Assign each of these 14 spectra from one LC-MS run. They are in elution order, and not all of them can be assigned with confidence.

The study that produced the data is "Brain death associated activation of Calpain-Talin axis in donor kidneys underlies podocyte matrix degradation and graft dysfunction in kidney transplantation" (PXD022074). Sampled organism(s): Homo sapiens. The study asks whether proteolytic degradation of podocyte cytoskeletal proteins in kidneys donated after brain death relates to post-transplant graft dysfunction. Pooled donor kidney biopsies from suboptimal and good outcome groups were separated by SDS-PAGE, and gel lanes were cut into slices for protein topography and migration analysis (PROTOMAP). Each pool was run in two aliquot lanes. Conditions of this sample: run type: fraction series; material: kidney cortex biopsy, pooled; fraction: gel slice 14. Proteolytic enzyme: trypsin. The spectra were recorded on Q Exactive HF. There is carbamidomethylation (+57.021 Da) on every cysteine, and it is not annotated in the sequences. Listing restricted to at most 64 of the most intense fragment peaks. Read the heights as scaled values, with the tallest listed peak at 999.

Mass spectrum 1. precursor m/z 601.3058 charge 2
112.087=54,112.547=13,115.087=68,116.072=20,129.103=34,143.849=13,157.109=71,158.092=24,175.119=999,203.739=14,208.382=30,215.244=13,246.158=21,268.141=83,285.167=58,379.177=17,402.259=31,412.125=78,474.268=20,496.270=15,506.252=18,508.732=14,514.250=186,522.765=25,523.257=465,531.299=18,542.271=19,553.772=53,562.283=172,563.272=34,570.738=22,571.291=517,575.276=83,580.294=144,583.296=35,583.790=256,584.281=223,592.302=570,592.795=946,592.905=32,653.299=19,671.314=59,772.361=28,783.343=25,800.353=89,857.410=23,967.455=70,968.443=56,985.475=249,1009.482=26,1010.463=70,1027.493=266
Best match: [Acetyl]-TQRDQERAR (0.45); else QRQEEEARR (0.20)
Explained peaks for the first candidate: 112.09 = imm R-NH3 | 116.07 = a1 | 157.11 = y1-H2O | 158.09 = y1-NH3 | 175.12 = y1 | 246.16 = y2 | 285.17 = internal QR | 379.18 = y6-NH3++ | 402.26 = y3 | 514.25 = b8++ | 531.30 = y4 | 592.30 = precursor-H2O++ | 592.80 = precursor-NH3++ | 653.30 = b5-H2O | 671.31 = b5 | 772.36 = a6 | 800.35 = b6 | 1009.48 = b8-H2O | 1010.46 = b8-NH3 | 1027.49 = b8

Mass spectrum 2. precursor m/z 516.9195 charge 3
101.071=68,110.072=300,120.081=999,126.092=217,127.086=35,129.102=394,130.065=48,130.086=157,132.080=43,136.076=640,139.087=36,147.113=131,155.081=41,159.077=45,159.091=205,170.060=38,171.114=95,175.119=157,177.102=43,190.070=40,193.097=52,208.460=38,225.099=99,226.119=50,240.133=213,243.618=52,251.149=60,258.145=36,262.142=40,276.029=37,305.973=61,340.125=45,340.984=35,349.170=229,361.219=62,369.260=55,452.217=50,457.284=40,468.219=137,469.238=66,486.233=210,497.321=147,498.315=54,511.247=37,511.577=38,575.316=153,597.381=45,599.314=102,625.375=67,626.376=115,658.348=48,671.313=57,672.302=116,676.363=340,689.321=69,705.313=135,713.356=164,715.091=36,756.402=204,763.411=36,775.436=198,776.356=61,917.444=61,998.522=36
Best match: KGPQ[Deamidated]GYGFNLHSDK (0.90)
Explained intensity: 57%
Cleavages seen: 9 of 13
Protein's organism: Homo sapiens
Residues whose order the peaks leave open: K1-G5
Explained peaks: 110.07 = imm H | 120.08 = imm F | 127.09 = internal GP-CO | 129.10 = y1-H2O | 130.09 = y1-NH3 | 136.08 = imm Y | 147.11 = y1 | 155.08 = internal GP | 225.10 = internal HS | 226.12 = b5-H2O++ | 243.62 = y4++ | 251.15 = internal LH | 262.14 = y2 | 340.13 = internal HSD | 349.17 = y3 | 452.22 = b5-NH3 | 468.22 = y4-H2O | 469.24 = b5 | 486.23 = y4 | 511.25 = precursor-NH3+++ | 511.58 = precursor-NH3+++ 13C | 599.31 = y5 | 671.31 = b7-H2O | 672.30 = b7-NH3 | 689.32 = b7 | 713.36 = y6 | 917.44 = y8

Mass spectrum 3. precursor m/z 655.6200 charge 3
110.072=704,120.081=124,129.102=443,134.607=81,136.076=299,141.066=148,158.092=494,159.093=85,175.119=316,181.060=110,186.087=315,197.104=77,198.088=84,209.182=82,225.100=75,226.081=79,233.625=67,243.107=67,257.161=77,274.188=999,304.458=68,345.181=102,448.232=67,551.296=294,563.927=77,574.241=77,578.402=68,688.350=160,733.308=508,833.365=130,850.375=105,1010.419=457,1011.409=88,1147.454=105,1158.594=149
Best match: unassigned

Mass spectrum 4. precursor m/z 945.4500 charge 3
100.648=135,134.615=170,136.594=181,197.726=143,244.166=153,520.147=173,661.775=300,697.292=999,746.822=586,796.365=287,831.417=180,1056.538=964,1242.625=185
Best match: DESVHRCEPPDAVVWPQNVEQVSR as its M+1 isotope (0.90)
Explained intensity: 79%
Cleavages seen: 6 of 23
Protein's organism: Homo sapiens
Residues whose order the peaks leave open: D1-D11, P16-Q17, N18-R24
Explained peaks: 661.78 = b11++ | 697.29 = b12++ | 746.82 = b13++ | 796.37 = b14++ | 831.42 = y7 | 1056.54 = y9 | 1242.63 = y10

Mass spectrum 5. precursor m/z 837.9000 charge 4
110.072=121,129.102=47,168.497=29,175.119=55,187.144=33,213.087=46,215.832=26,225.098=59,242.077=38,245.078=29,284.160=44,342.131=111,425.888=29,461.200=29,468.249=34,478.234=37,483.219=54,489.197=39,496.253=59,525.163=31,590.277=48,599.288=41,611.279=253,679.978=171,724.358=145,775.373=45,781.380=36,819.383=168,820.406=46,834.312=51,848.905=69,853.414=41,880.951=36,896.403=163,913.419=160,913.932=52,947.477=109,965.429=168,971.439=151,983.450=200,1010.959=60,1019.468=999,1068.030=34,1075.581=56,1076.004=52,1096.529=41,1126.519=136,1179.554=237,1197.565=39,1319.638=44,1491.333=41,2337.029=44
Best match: HSTGIDIGDSLTIPDEFTEDEKKSGQWWR as its M+1 isotope (0.99)
Explained intensity: 83%
Cleavages seen: 18 of 28
Protein's organism: Homo sapiens
Residues whose order the peaks leave open: H1-S2, T3-I5, P14-D15, T18-E19, D20-E21, S24-W28
Explained peaks: 110.07 = imm H | 175.12 = y1 | 213.09 = internal PD | 225.10 = b2 | 245.08 = internal DE | 342.13 = internal PDE | 478.23 = b5-H2O | 483.22 = b10-H2O++ | 489.20 = internal PDEF | 496.25 = b5 | 590.28 = b12-H2O++ | 599.29 = b12++ | 611.28 = b6 | 679.98 = y16+++ | 724.36 = b7 | 775.37 = y12++ | 781.38 = b8 | 819.38 = y6 | 848.91 = y13++ | 896.40 = b9 | 913.42 = y14++ | 947.48 = y7 | 965.43 = b10-H2O | 983.45 = b10 | 1010.96 = y16-NH3++ | 1019.47 = y16++ | 1075.58 = y8 | 1076.00 = y17++ | 1096.53 = b11 | 1126.52 = y18++ | 1179.55 = b12-H2O | 1197.57 = b12 | 1319.64 = y10

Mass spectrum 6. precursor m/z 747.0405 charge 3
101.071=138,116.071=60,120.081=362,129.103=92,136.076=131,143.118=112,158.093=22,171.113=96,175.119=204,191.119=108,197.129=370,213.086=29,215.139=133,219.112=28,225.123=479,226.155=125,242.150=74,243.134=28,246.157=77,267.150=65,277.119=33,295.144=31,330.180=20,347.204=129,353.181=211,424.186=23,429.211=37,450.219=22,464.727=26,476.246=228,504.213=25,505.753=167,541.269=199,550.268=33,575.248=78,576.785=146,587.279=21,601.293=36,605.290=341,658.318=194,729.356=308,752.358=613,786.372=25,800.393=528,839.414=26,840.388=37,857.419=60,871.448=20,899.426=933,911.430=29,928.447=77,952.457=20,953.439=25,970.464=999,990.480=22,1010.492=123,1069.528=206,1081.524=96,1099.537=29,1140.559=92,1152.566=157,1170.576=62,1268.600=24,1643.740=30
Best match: [Acetyl]-TVQPKPDYGAAVAFFEETAR (0.90)
Explained intensity: 81%
Cleavages seen: 11 of 19
Protein's organism: Homo sapiens
Residues whose order the peaks leave open: T1-V2, Q3-A10
Explained peaks: 101.07 = imm Q | 116.07 = a1 | 120.08 = imm F | 136.08 = imm Y | 143.12 = internal AV-CO | 158.09 = y1-NH3 | 171.11 = internal AV | 175.12 = y1 | 191.12 = internal AF-CO | 213.09 = internal PD | 215.14 = a2 | 219.11 = internal AF | 225.12 = b2-H2O | 226.16 = internal PK | 242.15 = internal AAV | 243.13 = b2 | 246.16 = y2 | 267.15 = internal FF-CO | 277.12 = internal FE | 295.14 = internal FF | 330.18 = y3-NH3 | 347.20 = y3 | 353.18 = b3-H2O | 424.19 = internal FFE | 450.22 = y7++ | 476.25 = y4 | 505.75 = b9-H2O++ | 541.27 = b10-H2O++ | 550.27 = b10++ | 575.25 = internal PDYGAA | 576.79 = b11-H2O++ | 587.28 = y5-H2O | 605.29 = y5 | 658.32 = internal PKPDYG | 752.36 = y6 | 899.43 = y7 | 952.46 = y8-H2O | 953.44 = y8-NH3 | 970.46 = y8 | 990.48 = y18-NH3++ | 1010.49 = b9-H2O | 1069.53 = y9 | 1081.52 = b10-H2O | 1099.54 = b10 | 1140.56 = y10 | 1152.57 = b11-H2O | 1170.58 = b11

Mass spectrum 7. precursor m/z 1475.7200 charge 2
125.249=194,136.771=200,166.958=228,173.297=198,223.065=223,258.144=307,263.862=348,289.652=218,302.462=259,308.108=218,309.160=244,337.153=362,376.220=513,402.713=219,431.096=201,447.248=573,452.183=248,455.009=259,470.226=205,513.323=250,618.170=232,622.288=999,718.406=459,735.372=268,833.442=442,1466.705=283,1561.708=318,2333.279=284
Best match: [Delta:H(2)C(2)]-YFDLGLPNRDQTDDQVTIDSALATQK (0.40)
Explained peaks: 258.14 = y2-NH3 | 309.16 = a2 | 337.15 = b2 | 376.22 = y3 | 447.25 = y4 | 452.18 = b3 | 622.29 = b5 | 718.41 = y7 | 735.37 = b6 | 833.44 = y8 | 1466.71 = precursor-H2O++ | 1561.71 = b13

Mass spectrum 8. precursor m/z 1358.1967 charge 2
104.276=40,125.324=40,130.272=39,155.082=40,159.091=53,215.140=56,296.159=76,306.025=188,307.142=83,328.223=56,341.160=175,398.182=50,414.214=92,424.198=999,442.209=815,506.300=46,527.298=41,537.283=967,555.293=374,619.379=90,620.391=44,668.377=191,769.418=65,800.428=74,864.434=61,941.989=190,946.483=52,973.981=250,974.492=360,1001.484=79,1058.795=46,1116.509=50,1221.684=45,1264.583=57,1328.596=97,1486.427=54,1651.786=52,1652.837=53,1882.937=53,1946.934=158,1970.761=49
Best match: [Delta:H(2)C(2)]-AGWTIITPPTPIIPDDHPLWM[Oxidation]SSK (0.40)
Explained peaks: 155.08 = b2 | 159.09 = imm W | 215.14 = internal TI | 296.16 = internal TPP | 328.22 = internal TII | 341.16 = b3 | 414.21 = a4 | 424.20 = b4-H2O | 442.21 = b4 | 527.30 = a5 | 537.28 = b5-H2O | 555.29 = b5 | 619.38 = internal PPTPII | 668.38 = b6 | 769.42 = b7 | 800.43 = y7-CH4SO | 864.43 = y7 | 941.99 = y17-CH4SO++ | 973.98 = y17++ | 974.49 = y17++ 13C | 1001.48 = y8 | 1116.51 = y9 | 1328.60 = y11 | 1651.79 = y14 | 1946.93 = y17

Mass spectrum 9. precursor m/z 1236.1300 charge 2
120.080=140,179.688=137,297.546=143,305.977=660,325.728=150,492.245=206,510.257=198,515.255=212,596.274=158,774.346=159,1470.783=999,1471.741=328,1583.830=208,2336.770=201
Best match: EPTSLMDILPTVASVSGGSLPQDR as its M+1 isotope (0.60)
Explained peaks: 510.26 = b5-H2O | 515.26 = y4 | 774.35 = b7 | 1470.78 = y15 | 1583.83 = y16

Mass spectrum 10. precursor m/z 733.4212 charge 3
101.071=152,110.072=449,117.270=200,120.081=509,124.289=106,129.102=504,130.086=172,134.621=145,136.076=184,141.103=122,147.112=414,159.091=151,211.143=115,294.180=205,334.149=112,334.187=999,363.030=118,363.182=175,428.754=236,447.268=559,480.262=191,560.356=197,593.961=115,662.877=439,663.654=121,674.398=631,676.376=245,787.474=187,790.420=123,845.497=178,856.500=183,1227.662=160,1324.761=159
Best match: [Delta:H(2)C(2)]-VAHILNISPPLNLNPVWFK (0.90)
Explained intensity: 78%
Cleavages seen: 11 of 18
Protein's organism: Homo sapiens
Residues whose order the peaks leave open: V1-H3, P9-L13, P15-V16
Explained peaks: 110.07 = imm H | 120.08 = imm F | 129.10 = y1-H2O | 130.09 = y1-NH3 | 147.11 = y1 | 159.09 = imm W | 211.14 = internal PL | 294.18 = y2 | 334.19 = b3 | 428.75 = b8-H2O++ | 447.27 = b4 | 480.26 = y3 | 560.36 = b5 | 662.88 = y11++ | 674.40 = b6 | 676.38 = y5 | 787.47 = b7 | 790.42 = y6 | 856.50 = b8-H2O | 1324.76 = y11

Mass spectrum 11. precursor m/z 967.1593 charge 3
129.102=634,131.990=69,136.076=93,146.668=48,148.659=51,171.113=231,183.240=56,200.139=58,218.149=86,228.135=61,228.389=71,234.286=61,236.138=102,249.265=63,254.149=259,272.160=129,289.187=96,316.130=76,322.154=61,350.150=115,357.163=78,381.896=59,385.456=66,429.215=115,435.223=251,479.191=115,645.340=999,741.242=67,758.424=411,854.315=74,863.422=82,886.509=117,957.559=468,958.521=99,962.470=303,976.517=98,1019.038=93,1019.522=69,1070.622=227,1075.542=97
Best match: [Acetyl]-TKYWELIYEDSMDLIAKLPCVAAK (0.35)
Explained peaks: 129.10 = y1-H2O | 136.08 = imm Y | 171.11 = internal VA | 200.14 = y2-H2O | 218.15 = y2 | 254.15 = b2-H2O | 272.16 = b2 | 289.19 = y3 | 316.13 = internal WE | 322.15 = internal YW-CO | 350.15 = internal YW | 429.22 = internal WEL | 435.22 = b3 | 479.19 = internal YWE | 645.34 = y6 | 758.42 = y7 | 863.42 = b6 | 886.51 = y8 | 957.56 = y9 | 958.52 = b7-H2O | 962.47 = y17++ | 976.52 = b7 | 1019.04 = y18++ | 1070.62 = y10

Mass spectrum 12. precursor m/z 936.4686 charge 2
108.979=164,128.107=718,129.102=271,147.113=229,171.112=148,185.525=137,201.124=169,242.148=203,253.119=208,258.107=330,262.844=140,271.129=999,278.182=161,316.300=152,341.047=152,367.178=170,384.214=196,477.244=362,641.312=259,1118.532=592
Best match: [Acetyl]-LDLQEINNWVQAQMK (0.35)
Explained peaks: 128.11 = a1 | 129.10 = y1-H2O | 147.11 = y1 | 242.15 = internal LQ | 253.12 = b2-H2O | 258.11 = internal QE | 271.13 = b2 | 384.21 = b3 | 477.24 = y4 | 641.31 = b5 | 1118.53 = y9

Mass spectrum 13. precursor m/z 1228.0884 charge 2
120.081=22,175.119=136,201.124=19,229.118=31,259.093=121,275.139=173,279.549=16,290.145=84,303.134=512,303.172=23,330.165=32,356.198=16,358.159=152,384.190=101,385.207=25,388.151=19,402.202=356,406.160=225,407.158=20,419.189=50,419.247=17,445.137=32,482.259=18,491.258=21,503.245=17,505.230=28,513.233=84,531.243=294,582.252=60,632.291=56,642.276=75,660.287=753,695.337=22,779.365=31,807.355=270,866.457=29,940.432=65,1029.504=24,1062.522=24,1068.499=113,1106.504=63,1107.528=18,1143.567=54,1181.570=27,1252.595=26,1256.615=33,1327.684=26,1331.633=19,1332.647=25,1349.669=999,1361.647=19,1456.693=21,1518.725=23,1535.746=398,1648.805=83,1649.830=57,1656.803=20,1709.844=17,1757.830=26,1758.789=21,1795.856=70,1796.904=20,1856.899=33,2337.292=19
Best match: [Delta:H(2)C(2)]-EFVEEFIWPAIQSSALYEDR (0.90)
Explained intensity: 85%
Cleavages seen: 15 of 19
Protein's organism: Homo sapiens
Residues whose order the peaks leave open: E1-F2, P9-A10, S13-A15
Explained peaks: 120.08 = imm F | 175.12 = y1 | 201.12 = internal VE-CO | 229.12 = internal VE | 259.09 = internal EE | 275.14 = a2 | 290.15 = y2 | 303.13 = b2 | 358.16 = internal VEE | 384.19 = b3-H2O | 388.15 = internal EEF-H2O | 402.20 = b3 | 406.16 = internal EEF | 419.19 = y3 | 505.23 = internal FVEE | 513.23 = b4-H2O | 531.24 = b4 | 582.25 = y4 | 632.29 = a5 | 642.28 = b5-H2O | 660.29 = b5 | 695.34 = y5 | 779.37 = a6 | 807.36 = b6 | 940.43 = y8 | 1068.50 = y9 | 1181.57 = y10 | 1332.65 = y12-NH3 | 1349.67 = y12 | 1518.73 = y13-NH3 | 1535.75 = y13 | 1856.90 = b16-NH3

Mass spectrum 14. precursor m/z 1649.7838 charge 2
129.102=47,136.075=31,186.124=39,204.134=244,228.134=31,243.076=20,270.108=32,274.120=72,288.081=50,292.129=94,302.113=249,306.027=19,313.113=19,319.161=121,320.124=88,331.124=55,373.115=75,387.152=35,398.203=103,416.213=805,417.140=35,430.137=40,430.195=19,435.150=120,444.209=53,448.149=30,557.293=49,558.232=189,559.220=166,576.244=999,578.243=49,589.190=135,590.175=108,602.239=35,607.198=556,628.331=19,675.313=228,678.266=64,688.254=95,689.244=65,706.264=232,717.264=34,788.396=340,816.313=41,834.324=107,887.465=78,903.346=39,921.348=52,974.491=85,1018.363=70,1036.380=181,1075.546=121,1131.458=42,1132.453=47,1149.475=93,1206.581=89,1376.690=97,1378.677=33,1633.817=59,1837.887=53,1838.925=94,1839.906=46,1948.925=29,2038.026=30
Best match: [Acetyl]-NYDGDVQSDILAQGFGSLGLMTSVLVCPDGK (0.85)
Explained intensity: 90%
Cleavages seen: 20 of 30
Protein's organism: Homo sapiens
Residues whose order the peaks leave open: N1-Y2, G4-D5, L11-F15, G16-L18, G19-L20, G30-K31
Explained peaks: 129.10 = y1-H2O | 136.08 = imm Y | 186.12 = y2-H2O | 204.13 = y2 | 228.13 = internal VQ | 270.11 = internal PDG | 288.08 = internal DGD | 292.13 = a2 | 302.11 = b2-H2O | 313.11 = internal QSD-H2O | 319.16 = y3 | 320.12 = b2 | 331.12 = internal QSD | 373.12 = internal CPD | 387.15 = internal DGDV | 398.20 = y4-H2O | 416.21 = y4 | 417.14 = b3-H2O | 430.14 = internal CPDG | 430.20 = internal DVQS | 435.15 = b3 | 444.21 = internal QSDI | 558.23 = y5-H2O | 559.22 = y5-NH3 | 576.24 = y5 | 589.19 = b5-H2O | 590.18 = b5-NH3 | 607.20 = b5 | 675.31 = y6 | 688.25 = b6-H2O | 689.24 = b6-NH3 | 706.26 = b6 | 788.40 = y7 | 816.31 = b7-H2O | 834.32 = b7 | 887.47 = y8 | 903.35 = b8-H2O | 921.35 = b8 | 974.49 = y9 | 1036.38 = b9 | 1075.55 = y10 | 1131.46 = b10-H2O | 1132.45 = b10-H2O 13C | 1149.48 = b10 | 1206.58 = y11 | 1376.69 = y13 | 1633.82 = y16